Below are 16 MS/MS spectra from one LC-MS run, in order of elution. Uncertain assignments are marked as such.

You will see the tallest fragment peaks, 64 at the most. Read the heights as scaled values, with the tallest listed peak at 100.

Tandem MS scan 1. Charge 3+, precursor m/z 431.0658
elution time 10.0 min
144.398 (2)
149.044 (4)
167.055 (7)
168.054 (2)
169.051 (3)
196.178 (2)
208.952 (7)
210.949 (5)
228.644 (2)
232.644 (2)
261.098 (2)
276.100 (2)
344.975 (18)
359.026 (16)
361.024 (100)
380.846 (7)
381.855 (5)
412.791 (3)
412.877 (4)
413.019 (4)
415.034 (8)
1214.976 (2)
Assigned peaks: none made
Top candidate: unknown

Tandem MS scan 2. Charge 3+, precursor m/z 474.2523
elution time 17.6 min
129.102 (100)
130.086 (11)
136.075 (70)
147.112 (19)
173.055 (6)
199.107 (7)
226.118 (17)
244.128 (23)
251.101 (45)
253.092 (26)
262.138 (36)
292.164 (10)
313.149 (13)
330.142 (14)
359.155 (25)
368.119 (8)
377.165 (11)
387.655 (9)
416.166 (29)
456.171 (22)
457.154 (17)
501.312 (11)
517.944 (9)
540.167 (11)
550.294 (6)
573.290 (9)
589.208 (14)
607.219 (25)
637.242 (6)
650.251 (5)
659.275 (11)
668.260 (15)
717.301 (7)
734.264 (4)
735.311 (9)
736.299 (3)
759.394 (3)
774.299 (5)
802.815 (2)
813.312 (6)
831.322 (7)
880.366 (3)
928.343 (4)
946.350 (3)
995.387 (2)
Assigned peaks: none made
Top candidate: no peptide assigned

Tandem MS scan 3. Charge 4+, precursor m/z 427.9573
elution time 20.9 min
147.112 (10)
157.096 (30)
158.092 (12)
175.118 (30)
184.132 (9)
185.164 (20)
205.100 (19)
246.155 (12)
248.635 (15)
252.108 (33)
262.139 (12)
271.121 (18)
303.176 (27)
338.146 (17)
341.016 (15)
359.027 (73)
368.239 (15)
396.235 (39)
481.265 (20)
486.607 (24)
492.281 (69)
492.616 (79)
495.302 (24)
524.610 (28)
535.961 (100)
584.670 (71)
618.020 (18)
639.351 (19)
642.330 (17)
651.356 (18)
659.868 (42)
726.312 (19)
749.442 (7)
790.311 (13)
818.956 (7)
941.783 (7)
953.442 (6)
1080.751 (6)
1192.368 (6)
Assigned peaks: none made
Top candidate: no reliable match

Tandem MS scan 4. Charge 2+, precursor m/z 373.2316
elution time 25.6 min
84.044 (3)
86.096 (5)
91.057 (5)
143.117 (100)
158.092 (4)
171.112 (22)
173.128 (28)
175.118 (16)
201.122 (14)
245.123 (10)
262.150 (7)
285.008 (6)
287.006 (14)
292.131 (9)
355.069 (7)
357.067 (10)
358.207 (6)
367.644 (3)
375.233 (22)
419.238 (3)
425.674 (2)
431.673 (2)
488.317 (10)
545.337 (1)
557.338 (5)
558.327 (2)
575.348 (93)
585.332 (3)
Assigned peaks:
175.118 → y1 +R
262.150 → y2 +S
375.233 → y3 +L
488.317 → y4 +L
575.348 → y5 +S
171.112 → b2 +AV
158.092 → y1-NH3
245.123 → y2-NH3
358.207 → y3-NH3
557.338 → y5-H2O
558.327 → y5-NH3
143.117 → a2
173.128 → int. SL-CO
201.122 → int. SL
86.096 → L/I immonium
Top candidate: AVSLLSR (high)

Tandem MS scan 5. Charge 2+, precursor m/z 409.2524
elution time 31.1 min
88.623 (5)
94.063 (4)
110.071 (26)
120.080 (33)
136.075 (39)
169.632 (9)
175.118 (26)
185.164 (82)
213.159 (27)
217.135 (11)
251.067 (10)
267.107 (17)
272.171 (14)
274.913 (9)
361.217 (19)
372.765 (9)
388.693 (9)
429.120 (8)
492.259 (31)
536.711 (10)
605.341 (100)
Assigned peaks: none made
Top candidate: unidentified

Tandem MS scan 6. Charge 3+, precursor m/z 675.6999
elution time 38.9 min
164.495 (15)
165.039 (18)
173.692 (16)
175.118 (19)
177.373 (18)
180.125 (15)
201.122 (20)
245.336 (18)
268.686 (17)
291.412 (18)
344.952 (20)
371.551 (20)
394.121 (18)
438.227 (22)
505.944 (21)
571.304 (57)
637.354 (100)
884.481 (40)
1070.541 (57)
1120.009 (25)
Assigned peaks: none made
Top candidate: not identified

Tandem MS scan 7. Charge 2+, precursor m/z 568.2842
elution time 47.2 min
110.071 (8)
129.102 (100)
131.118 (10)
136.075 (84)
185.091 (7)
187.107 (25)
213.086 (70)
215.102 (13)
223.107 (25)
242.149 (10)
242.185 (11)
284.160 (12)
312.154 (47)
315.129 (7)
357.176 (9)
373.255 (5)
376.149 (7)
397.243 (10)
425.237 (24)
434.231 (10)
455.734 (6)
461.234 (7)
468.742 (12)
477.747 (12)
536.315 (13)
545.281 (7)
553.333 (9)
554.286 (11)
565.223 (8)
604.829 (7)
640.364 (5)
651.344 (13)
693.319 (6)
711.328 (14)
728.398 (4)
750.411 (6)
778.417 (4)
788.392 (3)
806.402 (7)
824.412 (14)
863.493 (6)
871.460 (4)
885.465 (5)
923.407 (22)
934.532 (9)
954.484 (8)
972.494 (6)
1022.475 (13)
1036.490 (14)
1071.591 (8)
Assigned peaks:
824.412 → y8
461.234 → y9++ +P
1036.490 → y10 +D
215.102 → b2 +VD
312.154 → b3 +P
129.102 → y1-H2O
806.402 → y8-H2O
187.107 → a2
284.160 → a3
Top candidate: VDPFSVSAADK (low)

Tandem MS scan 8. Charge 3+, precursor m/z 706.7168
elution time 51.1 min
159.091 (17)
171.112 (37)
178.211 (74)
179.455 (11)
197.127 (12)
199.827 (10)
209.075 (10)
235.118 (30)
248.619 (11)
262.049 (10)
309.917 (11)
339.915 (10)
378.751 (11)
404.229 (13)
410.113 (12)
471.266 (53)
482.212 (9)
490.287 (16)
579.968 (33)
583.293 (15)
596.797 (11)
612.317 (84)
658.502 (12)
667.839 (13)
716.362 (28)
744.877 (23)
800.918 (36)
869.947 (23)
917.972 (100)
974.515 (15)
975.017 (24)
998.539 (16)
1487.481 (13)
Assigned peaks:
404.229 → y3 +WAK
800.918 → y13++
917.972 → y15++ +PH
612.317 → y15+++
974.515 → y16++ +L
171.112 → b2 +VA
159.091 → W immonium
975.017 → y16++ 13C
Top candidate: VALPHLVERLDEVQDWAK (low)

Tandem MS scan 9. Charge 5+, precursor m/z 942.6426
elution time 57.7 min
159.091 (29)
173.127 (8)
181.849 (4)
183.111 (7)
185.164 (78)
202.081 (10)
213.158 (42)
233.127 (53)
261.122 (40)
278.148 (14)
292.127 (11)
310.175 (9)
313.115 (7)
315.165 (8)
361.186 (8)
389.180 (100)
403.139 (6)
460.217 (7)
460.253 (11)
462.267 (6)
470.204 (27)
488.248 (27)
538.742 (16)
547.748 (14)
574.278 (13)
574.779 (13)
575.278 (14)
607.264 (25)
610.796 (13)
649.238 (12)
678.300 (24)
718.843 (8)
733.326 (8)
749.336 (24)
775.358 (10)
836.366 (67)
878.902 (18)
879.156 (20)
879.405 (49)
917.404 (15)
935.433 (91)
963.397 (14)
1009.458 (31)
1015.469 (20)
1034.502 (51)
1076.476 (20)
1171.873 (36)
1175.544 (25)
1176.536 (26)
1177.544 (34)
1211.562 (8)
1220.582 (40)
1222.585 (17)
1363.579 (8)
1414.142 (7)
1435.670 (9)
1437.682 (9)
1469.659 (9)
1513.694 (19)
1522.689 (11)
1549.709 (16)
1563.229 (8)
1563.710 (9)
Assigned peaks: none made
Top candidate: unassigned

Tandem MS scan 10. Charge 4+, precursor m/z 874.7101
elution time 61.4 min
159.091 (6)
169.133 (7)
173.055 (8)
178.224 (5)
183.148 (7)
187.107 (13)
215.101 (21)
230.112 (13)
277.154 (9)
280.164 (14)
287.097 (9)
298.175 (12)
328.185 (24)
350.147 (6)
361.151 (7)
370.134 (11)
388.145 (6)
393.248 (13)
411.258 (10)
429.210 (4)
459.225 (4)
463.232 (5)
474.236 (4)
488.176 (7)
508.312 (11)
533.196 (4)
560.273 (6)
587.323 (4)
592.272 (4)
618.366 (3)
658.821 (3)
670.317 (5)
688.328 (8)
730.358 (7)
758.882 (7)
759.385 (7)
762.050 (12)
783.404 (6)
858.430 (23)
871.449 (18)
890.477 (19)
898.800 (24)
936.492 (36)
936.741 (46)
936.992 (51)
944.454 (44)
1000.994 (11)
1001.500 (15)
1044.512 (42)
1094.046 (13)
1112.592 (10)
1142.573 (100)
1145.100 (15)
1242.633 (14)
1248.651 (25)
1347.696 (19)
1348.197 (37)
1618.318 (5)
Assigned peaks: none made
Top candidate: no confident match

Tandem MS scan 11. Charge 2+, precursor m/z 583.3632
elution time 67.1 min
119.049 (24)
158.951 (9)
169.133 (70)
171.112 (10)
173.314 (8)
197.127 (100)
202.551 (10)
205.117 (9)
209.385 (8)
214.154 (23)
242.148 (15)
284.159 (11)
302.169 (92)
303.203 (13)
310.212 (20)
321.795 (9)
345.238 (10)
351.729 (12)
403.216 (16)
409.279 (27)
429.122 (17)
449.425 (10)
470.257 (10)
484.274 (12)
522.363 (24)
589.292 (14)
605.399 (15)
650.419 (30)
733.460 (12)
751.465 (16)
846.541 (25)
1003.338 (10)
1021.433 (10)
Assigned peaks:
205.117 → y2 +VS
302.169 → y3 +P
403.216 → y4 +T
242.148 → b2 +QI
650.419 → b6
284.159 → y3-H2O
846.541 → b8-H2O
214.154 → a2
310.212 → int. IPV
409.279 → int. PVIV
522.363 → int. PVIVL
Top candidate: QIPVIVLTPVS (high)

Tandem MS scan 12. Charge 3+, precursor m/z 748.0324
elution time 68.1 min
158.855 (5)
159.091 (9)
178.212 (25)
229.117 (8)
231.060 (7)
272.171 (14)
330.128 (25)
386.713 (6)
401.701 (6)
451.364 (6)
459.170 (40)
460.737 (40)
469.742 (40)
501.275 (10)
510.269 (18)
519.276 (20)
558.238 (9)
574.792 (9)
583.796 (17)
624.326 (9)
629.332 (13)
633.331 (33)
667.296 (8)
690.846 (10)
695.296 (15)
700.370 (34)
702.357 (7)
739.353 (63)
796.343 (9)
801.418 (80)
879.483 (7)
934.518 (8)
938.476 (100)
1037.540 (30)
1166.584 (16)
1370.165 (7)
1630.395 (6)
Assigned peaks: none made
Top candidate: no reliable match

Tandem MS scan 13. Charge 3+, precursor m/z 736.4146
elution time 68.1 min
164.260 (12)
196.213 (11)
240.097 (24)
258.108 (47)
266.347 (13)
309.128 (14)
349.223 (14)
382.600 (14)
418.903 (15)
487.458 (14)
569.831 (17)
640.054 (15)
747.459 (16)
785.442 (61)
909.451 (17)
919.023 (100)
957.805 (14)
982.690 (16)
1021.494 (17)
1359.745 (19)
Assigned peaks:
1359.745 → y12
785.442 → y14++ +PL
919.023 → y17++ +PGL
258.108 → b2 +EQ
240.097 → b2-H2O
Top candidate: EQIPGLPLLLLTAKDSVEDR (low)

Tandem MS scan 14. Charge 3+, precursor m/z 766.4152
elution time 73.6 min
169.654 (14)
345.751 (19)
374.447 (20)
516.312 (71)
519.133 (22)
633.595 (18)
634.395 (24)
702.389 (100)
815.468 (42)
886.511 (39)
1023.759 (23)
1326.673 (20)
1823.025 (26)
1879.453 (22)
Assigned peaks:
516.312 → y5
702.389 → y6 +W
815.468 → y7 +L
886.511 → y8 +A
634.395 → b7-H2O
Top candidate: AGLPTLVLSMDANQALWGAQIK (low)

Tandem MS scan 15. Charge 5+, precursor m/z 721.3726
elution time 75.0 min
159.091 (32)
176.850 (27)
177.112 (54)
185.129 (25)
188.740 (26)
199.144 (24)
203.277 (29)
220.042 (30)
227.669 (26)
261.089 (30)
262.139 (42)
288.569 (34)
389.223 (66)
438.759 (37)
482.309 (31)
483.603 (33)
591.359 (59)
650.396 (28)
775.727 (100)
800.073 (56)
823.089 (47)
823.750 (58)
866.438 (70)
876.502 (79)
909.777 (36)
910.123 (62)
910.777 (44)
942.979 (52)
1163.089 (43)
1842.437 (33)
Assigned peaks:
1163.089 → y20++
775.727 → y20+++
823.089 → y22+++ +AA
909.777 → y24+++ +ME
591.359 → b6
389.223 → b7++ +W
876.502 → b8 +V
438.759 → b8++
159.091 → W immonium
Top candidate: HGVALLWVMEAAPVDDVRAQIDKLMQMAHTTR (low)

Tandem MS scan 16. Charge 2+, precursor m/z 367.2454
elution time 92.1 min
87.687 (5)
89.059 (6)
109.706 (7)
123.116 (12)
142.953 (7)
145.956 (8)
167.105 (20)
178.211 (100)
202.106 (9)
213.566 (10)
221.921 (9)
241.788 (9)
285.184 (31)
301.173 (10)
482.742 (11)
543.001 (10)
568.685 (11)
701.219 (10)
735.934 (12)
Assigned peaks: none made
Top candidate: unidentified

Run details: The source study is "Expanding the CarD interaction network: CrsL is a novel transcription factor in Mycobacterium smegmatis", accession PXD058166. Source species: Mycolicibacterium smegmatis. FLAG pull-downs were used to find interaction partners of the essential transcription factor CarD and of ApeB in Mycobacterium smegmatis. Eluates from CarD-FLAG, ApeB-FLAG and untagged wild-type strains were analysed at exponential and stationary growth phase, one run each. Experimental condition: material: cells; genotype: ApeB-FLAG; treatment: anhydrotetracycline induction; dose: 10 ng/mL anhydrotetracycline; time: stationary phase (24 h); medium: Middlebrook 7H9 with 0.2% glycerol and 0.05% Tween 80; extract: anti-FLAG immunoprecipitation eluate. Proteins were digested with trypsin. Instrument: Orbitrap Fusion Lumos, HCD.